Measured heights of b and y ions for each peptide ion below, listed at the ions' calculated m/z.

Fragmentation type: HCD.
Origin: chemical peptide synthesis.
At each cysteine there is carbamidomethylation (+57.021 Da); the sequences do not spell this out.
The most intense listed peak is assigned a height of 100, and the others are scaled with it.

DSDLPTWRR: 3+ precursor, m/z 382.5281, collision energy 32
	(175.12,31.8%) "y1"
	(203.07,9.8%) "b2"
	(259.15,2.7%) "y3^2+"
	(309.68,8.1%) "y4^2+"
	(318.09,2.8%) "b3"
	(331.22,1.3%) "y2"
	(358.20,100.0%) "y5^2+"
	(414.75,81.2%) "y6^2+"
	(472.26,20.7%) "y7^2+"
	(515.78,5.7%) "y8^2+"
	(517.30,3.3%) "y3"
	(618.35,5.8%) "y4"
	(715.40,7.8%) "y5"

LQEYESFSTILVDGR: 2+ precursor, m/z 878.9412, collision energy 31
	(175.12,30.1%) "y1"
	(232.14,100.0%) "y2"
	(242.15,94.8%) "b2"
	(347.17,36.8%) "y3"
	(371.19,49.4%) "b3"
	(446.24,25.2%) "y4"
	(559.32,37.0%) "y5"
	(672.40,16.4%) "y6"
	(773.45,27.4%) "y7"
	(860.48,61.9%) "y8"
	(1007.55,38.9%) "y9"
	(1094.58,85.0%) "y10"
	(1223.63,67.5%) "y11"
	(1386.69,56.5%) "y12"
	(1515.73,67.2%) "y13"

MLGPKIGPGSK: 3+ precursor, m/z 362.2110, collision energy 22
	(147.11,1.7%) "y1"
	(194.61,1.4%) "y4^2+"
	(223.12,0.7%) "y5^2+"
	(234.14,0.9%) "y2"
	(245.13,7.7%) "b2"
	(279.67,0.8%) "y6^2+"
	(291.17,0.9%) "y3"
	(302.15,0.9%) "b3"
	(343.71,1.5%) "y7^2+"
	(388.22,3.2%) "y4"
	(392.24,10.7%) "y8^2+"
	(420.75,100.0%) "y9^2+"
	(445.24,8.1%) "y5"
	(477.29,55.3%) "y10^2+"
	(527.30,0.7%) "b5"
	(558.32,5.8%) "y6"
	(640.39,0.3%) "b6"
	(686.42,2.7%) "y7"
	(697.41,0.5%) "b7"
	(783.47,0.8%) "y8"
	(840.49,0.6%) "y9"

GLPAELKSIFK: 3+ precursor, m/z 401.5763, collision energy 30
	(147.11,33.7%) "y1"
	(171.11,35.5%) "b2"
	(247.65,0.9%) "y4^2+"
	(294.18,38.7%) "y2"
	(311.70,0.9%) "y5^2+"
	(339.20,6.8%) "b4"
	(368.24,10.4%) "y6^2+"
	(407.27,9.2%) "y3"
	(432.76,4.8%) "y7^2+"
	(468.28,42.9%) "y8^2+"
	(494.30,41.8%) "y4"
	(516.81,100.0%) "y9^2+"
	(622.39,23.8%) "y5"
	(735.48,29.1%) "y6"
	(864.52,39.0%) "y7"
	(935.56,44.0%) "y8"

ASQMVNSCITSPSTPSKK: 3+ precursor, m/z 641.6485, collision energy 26
	(147.11,1.2%) "y1"
	(159.08,12.5%) "b2"
	(287.14,12.5%) "b3"
	(372.72,8.8%) "y7^2+"
	(416.23,4.8%) "y8^2+"
	(418.18,7.9%) "b4"
	(459.29,9.9%) "y4"
	(466.76,4.3%) "y9^2+"
	(517.24,6.0%) "b5"
	(523.30,2.7%) "y10^2+"
	(603.31,4.0%) "y11^2+"
	(631.29,1.2%) "b6"
	(646.83,12.1%) "y12^2+"
	(703.85,46.1%) "y13^2+"
	(744.43,23.8%) "y7"
	(753.39,64.8%) "y14^2+"
	(818.91,100.0%) "y15^2+"
	(831.46,13.1%) "y8"
	(878.35,1.2%) "b8"
	(882.93,34.1%) "y16^2+"
	(926.45,7.6%) "y17^2+"
	(932.50,20.7%) "y9"
	(1045.59,4.3%) "y10"
	(1292.65,1.0%) "y12"

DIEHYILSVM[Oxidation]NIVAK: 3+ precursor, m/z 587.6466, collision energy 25
	(147.11,11.2%) "y1"
	(159.11,7.0%) "y3^2+"
	(218.15,19.5%) "y2"
	(229.12,5.9%) "b2"
	(317.22,13.7%) "y3"
	(329.65,0.5%) "b5^2+"
	(346.19,11.4%) "y6^2+"
	(358.16,0.3%) "b3"
	(386.19,5.4%) "b6^2+"
	(395.73,28.8%) "y7^2+"
	(430.30,4.5%) "y4"
	(439.24,28.1%) "y8^2+"
	(442.73,10.9%) "b7^2+"
	(486.25,15.4%) "b8^2+"
	(495.22,4.8%) "b4"
	(495.79,11.8%) "y9^2+"
	(535.78,2.6%) "b9^2+"
	(544.35,29.0%) "y5"
	(609.30,8.0%) "b10^2+"
	(658.28,26.7%) "b5"
	(666.32,7.6%) "b11^2+"
	(691.38,100.0%) "y6"
	(722.86,16.9%) "b12^2+"
	(766.91,12.3%) "y13^2+"
	(771.37,84.9%) "b6"
	(790.45,29.1%) "y7"
	(807.91,0.7%) "b14^2+"
	(877.48,62.4%) "y8"
	(884.45,41.6%) "b7"
	(971.48,22.5%) "b8"
	(990.57,11.2%) "y9"
	(1070.55,2.1%) "b9"
	(1103.65,0.4%) "y10"
	(1217.59,1.6%) "b10"
	(1266.71,1.1%) "y11"
	(1331.63,2.9%) "b11"

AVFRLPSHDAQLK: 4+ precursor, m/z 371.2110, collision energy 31
	(147.11,61.8%) "y1"
	(171.11,28.2%) "b2"
	(237.64,6.0%) "b4^2+"
	(260.20,36.0%) "y2"
	(356.19,50.8%) "y6^2+"
	(388.26,6.6%) "y3"
	(388.89,3.8%) "y10^3+"
	(399.71,6.3%) "y7^2+"
	(437.91,100.0%) "y11^3+"
	(448.24,22.8%) "y8^2+"
	(459.29,40.1%) "y4"
	(470.93,29.4%) "y12^3+"
	(474.28,9.1%) "b4"
	(504.78,6.4%) "y9^2+"
	(512.27,35.8%) "b9^2+"
	(547.79,1.7%) "b10^2+"
	(574.32,83.3%) "y5"
	(582.83,6.7%) "y10^2+"
	(587.37,2.6%) "b5"
	(656.36,17.0%) "y11^2+"
	(684.42,1.6%) "b6"
	(711.38,18.3%) "y6"
	(771.45,2.0%) "b7"
	(798.41,9.5%) "y7"
	(895.46,4.1%) "y8"
	(1008.55,1.0%) "y9"
	(1023.54,2.9%) "b9"

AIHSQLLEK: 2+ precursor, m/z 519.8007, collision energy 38
	(147.11,100.0%) "y1"
	(185.13,16.9%) "b2"
	(276.16,37.6%) "y2"
	(322.19,53.1%) "b3"
	(389.24,36.4%) "y3"
	(409.22,16.3%) "b4"
	(427.74,86.9%) "y7^2+"
	(484.28,4.7%) "y8^2+"
	(502.32,22.1%) "y4"
	(537.28,45.4%) "b5"
	(630.38,14.7%) "y5"
	(650.36,49.6%) "b6"
	(717.41,90.6%) "y6"
	(763.45,6.7%) "b7"
	(854.47,39.5%) "y7"

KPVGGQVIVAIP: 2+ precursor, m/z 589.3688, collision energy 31
	(116.07,80.4%) "y1"
	(229.15,10.0%) "y2"
	(284.17,1.0%) "b6^2+"
	(325.22,2.7%) "b3"
	(333.70,5.6%) "b7^2+"
	(382.24,1.4%) "b4"
	(390.24,31.4%) "b8^2+"
	(439.78,27.0%) "b9^2+"
	(475.30,10.7%) "b10^2+"
	(567.32,4.2%) "b6"
	(666.39,23.8%) "b7"
	(779.48,39.1%) "b8"
	(878.55,23.9%) "b9"
	(949.58,100.0%) "b10"
	(1062.67,39.5%) "b11"

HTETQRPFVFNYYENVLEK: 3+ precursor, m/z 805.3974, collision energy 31
	(147.11,82.0%) "y1"
	(239.11,100.0%) "b2"
	(276.16,74.3%) "y2"
	(377.19,15.9%) "b6^2+"
	(389.24,78.7%) "y3"
	(488.31,11.6%) "y4"
	(499.25,10.4%) "b8^2+"
	(548.78,13.3%) "b9^2+"
	(602.35,18.7%) "y5"
	(622.31,11.5%) "b10^2+"
	(679.34,35.1%) "b11^2+"
	(731.39,17.8%) "y6"
	(753.36,25.4%) "b6"
	(760.87,47.3%) "b12^2+"
	(894.46,22.6%) "y7"
	(906.92,34.7%) "b14^2+"
	(963.94,51.3%) "b15^2+"
	(1013.48,29.0%) "b16^2+"
	(1024.02,13.8%) "y16^2+"
	(1088.54,28.7%) "y17^2+"
	(1096.55,13.6%) "b9"
	(1139.06,18.2%) "y18^2+"

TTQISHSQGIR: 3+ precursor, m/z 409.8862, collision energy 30
	(175.12,24.2%) "y1"
	(203.10,33.1%) "b2"
	(345.22,22.8%) "y3"
	(349.19,58.2%) "y6^2+"
	(392.71,69.8%) "y7^2+"
	(449.25,48.1%) "y8^2+"
	(473.28,30.9%) "y4"
	(513.28,29.2%) "y9^2+"
	(560.32,92.6%) "y5"
	(563.80,18.9%) "y10^2+"
	(697.37,36.1%) "y6"
	(784.41,100.0%) "y7"
	(897.49,20.3%) "y8"

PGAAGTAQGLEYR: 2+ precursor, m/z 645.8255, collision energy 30
	(155.08,60.4%) "b2"
	(175.12,17.8%) "y1"
	(226.12,100.0%) "b3"
	(297.16,60.4%) "b4"
	(338.18,36.4%) "y2"
	(354.18,17.9%) "b5"
	(383.20,2.3%) "y6^2+"
	(455.22,10.7%) "b6"
	(467.22,14.8%) "y3"
	(526.26,8.0%) "b7"
	(533.27,4.4%) "y10^2+"
	(568.79,4.2%) "y11^2+"
	(580.31,6.1%) "y4"
	(597.30,6.2%) "y12^2+"
	(637.33,95.1%) "y5"
	(654.32,11.1%) "b8"
	(765.39,34.8%) "y6"
	(824.43,7.6%) "b10"
	(836.43,46.9%) "y7"
	(937.47,31.8%) "y8"
	(953.47,17.2%) "b11"
	(994.50,93.7%) "y9"
	(1065.53,42.8%) "y10"
	(1136.57,21.4%) "y11"
	(1193.59,43.0%) "y12"

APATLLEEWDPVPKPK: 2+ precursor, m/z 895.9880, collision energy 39
	(147.11,8.1%) "y1"
	(169.10,35.8%) "b2"
	(240.13,11.2%) "b3"
	(244.17,100.0%) "y2"
	(341.18,11.8%) "b4"
	(372.26,5.8%) "y3"
	(454.27,5.6%) "b5"
	(469.31,55.9%) "y4"
	(567.35,2.1%) "b6"
	(568.38,2.1%) "y5"
	(665.43,27.5%) "y6"
	(696.39,1.8%) "b7"
	(780.46,2.5%) "y7"
	(825.44,1.6%) "b8"
	(966.54,2.4%) "y8"
	(1011.51,0.6%) "b9"
	(1095.58,1.9%) "y9"
	(1224.63,3.3%) "y10"
	(1337.71,3.1%) "y11"
	(1450.79,1.0%) "y12"
	(1551.84,0.9%) "y13"